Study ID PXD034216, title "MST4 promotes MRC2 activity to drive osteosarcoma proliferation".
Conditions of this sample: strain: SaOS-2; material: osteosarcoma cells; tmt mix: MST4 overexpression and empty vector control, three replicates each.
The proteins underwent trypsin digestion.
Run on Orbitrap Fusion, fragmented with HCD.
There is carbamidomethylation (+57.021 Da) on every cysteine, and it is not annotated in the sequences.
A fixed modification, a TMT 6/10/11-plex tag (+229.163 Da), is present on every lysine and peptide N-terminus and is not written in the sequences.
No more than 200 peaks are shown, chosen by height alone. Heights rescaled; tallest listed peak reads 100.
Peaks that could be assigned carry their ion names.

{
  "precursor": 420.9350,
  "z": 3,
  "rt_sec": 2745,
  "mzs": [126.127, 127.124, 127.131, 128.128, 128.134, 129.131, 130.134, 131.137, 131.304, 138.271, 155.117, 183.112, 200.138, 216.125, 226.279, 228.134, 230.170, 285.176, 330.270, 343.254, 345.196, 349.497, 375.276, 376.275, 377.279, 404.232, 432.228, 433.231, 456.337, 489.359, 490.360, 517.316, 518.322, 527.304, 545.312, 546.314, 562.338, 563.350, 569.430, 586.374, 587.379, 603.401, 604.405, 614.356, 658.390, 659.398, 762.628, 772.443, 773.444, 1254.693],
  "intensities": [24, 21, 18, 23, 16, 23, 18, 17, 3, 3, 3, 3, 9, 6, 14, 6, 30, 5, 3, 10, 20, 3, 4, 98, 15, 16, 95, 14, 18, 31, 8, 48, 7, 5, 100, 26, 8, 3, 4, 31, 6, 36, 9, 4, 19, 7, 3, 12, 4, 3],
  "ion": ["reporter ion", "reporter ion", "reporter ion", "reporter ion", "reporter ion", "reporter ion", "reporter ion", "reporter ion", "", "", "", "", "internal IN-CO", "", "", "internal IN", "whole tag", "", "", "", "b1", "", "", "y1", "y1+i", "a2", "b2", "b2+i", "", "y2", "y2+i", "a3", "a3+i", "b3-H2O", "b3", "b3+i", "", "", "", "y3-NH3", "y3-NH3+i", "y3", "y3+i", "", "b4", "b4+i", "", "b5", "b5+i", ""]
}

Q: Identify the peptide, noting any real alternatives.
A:
* DSLINLK, probability 99%

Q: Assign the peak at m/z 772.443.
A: m/z 772.443 is identified as b5, representing the first 5 residues (DSLIN), charge 1+.

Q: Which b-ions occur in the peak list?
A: b1, b2, b3, b4 and b5.

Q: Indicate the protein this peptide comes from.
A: CDGSH iron-sulfur domain-containing protein 2 (CISD2, Q8N5K1), residues 68 to 74.